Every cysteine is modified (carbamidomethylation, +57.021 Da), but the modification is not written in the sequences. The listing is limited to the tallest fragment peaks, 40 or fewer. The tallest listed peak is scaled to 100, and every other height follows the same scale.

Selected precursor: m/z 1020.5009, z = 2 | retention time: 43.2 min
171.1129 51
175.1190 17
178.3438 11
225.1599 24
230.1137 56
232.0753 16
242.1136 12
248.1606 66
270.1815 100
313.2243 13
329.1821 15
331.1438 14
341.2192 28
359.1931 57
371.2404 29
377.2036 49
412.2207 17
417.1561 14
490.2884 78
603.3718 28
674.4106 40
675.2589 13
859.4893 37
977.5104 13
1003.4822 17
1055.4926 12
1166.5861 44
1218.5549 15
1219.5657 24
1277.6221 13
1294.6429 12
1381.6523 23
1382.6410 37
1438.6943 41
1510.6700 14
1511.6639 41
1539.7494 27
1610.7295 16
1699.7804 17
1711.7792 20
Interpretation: GLVACTGSQFCGQAIIETK
Estimated confidence: 99%
Other possibilities: none
Matched intensity: 64%; Cleavages seen: 13 of 18; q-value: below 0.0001
Interpreted peaks:
y2	248.1606
y3	377.2036
y4	490.2884
y5	603.3718
y6	674.4106
y8	859.4893
y10	1166.5861
y11	1294.6429
y13	1438.6943
y14	1539.7494
y15	1699.7804
b2	171.1129
b3	270.1815
b4	341.2192
y3-H2O	359.1931
y11-NH3	1277.6221
a4	313.2243
AC internal	232.0753
VAC internal	331.1438
CGQA internal	417.1561

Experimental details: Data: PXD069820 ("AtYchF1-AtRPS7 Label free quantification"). Organism: Arabidopsis thaliana. Total protein from 11-day-old whole seedlings, chloroform-methanol precipitation, urea lysis, DTT/iodoacetamide, overnight tryptic digestion, C18 desalting; label-free LC-MS/MS on an Orbitrap Fusion Lumos. Sample conditions: material: whole seedlings; time: 11 days old. Proteolysis was carried out with trypsin. Run on Orbitrap Fusion Lumos, fragmented with HCD.